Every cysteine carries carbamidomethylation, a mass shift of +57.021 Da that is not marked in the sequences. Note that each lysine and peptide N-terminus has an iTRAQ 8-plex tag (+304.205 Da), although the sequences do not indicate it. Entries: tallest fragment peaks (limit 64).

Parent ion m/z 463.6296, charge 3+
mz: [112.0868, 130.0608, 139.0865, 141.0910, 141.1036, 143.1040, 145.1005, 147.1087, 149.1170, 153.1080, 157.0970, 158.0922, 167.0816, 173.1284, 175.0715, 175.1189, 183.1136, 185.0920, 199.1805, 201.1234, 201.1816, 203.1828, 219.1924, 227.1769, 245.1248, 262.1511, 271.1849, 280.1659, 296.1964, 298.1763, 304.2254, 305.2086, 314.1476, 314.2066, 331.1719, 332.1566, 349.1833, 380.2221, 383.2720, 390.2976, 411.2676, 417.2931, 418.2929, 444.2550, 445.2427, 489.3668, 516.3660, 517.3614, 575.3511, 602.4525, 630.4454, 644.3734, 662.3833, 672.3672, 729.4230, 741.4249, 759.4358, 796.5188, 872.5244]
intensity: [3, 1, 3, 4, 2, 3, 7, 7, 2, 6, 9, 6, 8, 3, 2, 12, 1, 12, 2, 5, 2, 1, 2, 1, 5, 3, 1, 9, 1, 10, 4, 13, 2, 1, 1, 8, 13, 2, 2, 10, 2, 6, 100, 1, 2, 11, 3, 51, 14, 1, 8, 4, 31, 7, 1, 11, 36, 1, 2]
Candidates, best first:
1) LVLPSLISSR	secure
Mods: only the fixed ones
Formula: C56[13C]7H113N16[15N]O17
Calculated mass: 1387.8706 Da
Error: -2.6 ppm
Cleavages seen: 8 of 9
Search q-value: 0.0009
Stretches of unproven order: none
Peak identities:
175.1189 y1
262.1511 y2
349.1833 y3
575.3511 y5
662.3833 y6
759.4358 y7
380.2221 y7²⁺
872.5244 y8
418.2929 b1
517.3614 b2
630.4454 b3
158.0922 y1-NH3
245.1248 y2-NH3
331.1719 y3-H2O
332.1566 y3-NH3
444.2550 y4-H2O
445.2427 y4-NH3
644.3734 y6-H2O
741.4249 y7-H2O
796.5188 b5-H2O
390.2976 a1
489.3668 a2
602.4525 a3
157.0970 internal PS-CO
167.0816 internal PS-H2O
173.1284 internal SL-CO
175.0715 internal SS
183.1136 internal SL-H2O
185.0920 internal PS
199.1805 internal LI-CO
201.1234 internal SL
227.1769 internal LI
280.1659 internal LPS-H2O
296.1964 internal SLI-H2O
298.1763 internal LPS
314.2066 internal SLI
112.0868 R-NH3 immonium

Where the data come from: Derived from Capra hircus. Conditions of this sample: strain: Anhui white goat; material: ovary; itraq mix: prepubertal and pubertal ovaries. Proteins were cut into peptides with trypsin. The data come from Q Exactive HF.